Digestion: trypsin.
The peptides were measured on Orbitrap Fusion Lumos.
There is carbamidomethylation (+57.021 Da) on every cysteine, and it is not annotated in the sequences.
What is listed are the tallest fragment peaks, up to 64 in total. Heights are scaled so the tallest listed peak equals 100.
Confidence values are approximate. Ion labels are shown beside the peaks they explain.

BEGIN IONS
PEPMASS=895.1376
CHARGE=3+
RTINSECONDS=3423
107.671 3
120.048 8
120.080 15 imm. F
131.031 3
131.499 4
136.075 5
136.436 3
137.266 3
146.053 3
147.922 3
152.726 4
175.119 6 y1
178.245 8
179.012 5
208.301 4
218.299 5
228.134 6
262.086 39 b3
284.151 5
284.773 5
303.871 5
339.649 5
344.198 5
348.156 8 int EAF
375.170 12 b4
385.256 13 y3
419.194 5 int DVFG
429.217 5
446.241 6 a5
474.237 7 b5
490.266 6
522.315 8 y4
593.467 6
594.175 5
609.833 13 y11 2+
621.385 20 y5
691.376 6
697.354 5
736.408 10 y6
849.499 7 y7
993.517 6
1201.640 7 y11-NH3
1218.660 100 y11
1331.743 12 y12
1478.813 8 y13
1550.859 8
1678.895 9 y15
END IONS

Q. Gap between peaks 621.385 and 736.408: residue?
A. A gap of 115.023 fits aspartate (D), residue mass 115.027.

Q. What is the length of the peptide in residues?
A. Residues: 25.

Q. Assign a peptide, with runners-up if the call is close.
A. {"GGM[+15.9949]IVDVFGIEAFLPGSQIDVHPIR": "99%"}